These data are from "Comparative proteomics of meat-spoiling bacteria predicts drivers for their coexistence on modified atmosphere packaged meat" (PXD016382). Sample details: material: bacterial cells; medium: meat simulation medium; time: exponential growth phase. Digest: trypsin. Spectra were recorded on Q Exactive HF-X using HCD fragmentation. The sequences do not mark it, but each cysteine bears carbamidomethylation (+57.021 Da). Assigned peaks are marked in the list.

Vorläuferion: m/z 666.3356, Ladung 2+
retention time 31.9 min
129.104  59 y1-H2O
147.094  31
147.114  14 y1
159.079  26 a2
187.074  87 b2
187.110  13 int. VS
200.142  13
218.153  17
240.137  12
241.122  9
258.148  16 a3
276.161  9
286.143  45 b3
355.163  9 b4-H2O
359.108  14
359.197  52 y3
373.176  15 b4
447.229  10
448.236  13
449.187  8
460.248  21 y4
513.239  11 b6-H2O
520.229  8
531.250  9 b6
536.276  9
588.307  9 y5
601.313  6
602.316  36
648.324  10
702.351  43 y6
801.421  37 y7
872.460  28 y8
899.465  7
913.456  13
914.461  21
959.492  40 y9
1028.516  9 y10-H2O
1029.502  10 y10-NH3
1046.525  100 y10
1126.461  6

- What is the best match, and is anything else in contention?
  DAVSSAVNQTPDK
Match probability: 0.99

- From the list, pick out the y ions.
  y1, y3, y4, y5, y6, y7, y8, y9 and y10.

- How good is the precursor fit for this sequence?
  The calculated value is m/z 666.3255, and the resulting error is +15.1 ppm.

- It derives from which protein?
  Flavocytochrome c (RAK27_07835, A0AAW9K2B2, Carnobacterium maltaromaticum), residues 340 to 352.

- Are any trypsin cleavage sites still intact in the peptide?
  No missed cleavages.